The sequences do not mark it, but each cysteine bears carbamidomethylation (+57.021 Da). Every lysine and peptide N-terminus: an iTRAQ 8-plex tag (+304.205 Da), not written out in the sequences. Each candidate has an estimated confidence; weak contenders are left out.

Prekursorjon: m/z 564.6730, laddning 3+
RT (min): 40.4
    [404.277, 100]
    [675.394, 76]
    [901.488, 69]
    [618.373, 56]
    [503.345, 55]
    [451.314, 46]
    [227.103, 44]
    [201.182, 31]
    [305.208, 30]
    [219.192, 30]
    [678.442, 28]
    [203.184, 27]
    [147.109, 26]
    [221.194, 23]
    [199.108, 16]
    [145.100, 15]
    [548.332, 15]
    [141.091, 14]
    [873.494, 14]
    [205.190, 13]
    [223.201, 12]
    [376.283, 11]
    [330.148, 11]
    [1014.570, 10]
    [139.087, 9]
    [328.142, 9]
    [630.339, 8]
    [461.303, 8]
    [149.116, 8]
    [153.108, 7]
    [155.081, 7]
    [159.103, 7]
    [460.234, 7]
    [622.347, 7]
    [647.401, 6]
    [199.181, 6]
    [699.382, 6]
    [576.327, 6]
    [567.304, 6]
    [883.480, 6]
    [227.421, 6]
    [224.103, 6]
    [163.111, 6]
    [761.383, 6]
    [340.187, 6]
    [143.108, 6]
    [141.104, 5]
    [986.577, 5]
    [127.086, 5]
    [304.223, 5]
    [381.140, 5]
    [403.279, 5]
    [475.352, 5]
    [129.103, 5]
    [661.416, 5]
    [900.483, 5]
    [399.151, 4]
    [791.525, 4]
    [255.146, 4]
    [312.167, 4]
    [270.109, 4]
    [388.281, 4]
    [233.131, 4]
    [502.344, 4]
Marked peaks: 451.314 = y1 +K; 678.442 = y3 +LN; 791.525 = y4 +I; 404.277 = b1 +V; 503.345 = b2 +V; 618.373 = b3 +N[Deamidated]; 675.394 = b4 +G; 901.488 = b6 +PE; 1014.570 = b7 +I; 548.332 = y2-NH3; 661.416 = y3-NH3; 883.480 = b6-H2O; 376.283 = a1; 475.352 = a2; 647.401 = a4; 873.494 = a6; 986.577 = a7; 127.086 = internal-GP-CO; 155.081 = internal-GP; 199.108 = internal-PE-CO; 227.103 = internal-PE; 270.109 = internal-N[Deamidated]GP; 340.187 = internal-PEI; 399.151 = internal-N[Deamidated]GPE; 305.208 = tag ion
Candidates, best first:
#1 VVN[Deamidated]GPEILNK	almost certain
Modified residues: deamidation on N3 | Molecular formula: C62[13C]14H130N18[15N]2O22 | Precursor mass error: -6.3 ppm | Matched intensity: 63% | Backbone bonds with an ion: 7 of 9 | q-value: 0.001 | Observed mass: 1690.997 Da | Residues whose order the peaks leave open: P5-E6, L8-N9

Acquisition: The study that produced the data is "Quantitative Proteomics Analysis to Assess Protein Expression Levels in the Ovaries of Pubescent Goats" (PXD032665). Derived from Capra hircus. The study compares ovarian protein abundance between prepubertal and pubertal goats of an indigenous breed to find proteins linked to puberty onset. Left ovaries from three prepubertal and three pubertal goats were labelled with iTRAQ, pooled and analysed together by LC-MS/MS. Conditions of this sample: strain: Anhui white goat; material: ovary; itraq mix: prepubertal and pubertal ovaries. Proteins were digested with trypsin. The instrument used was Q Exactive HF.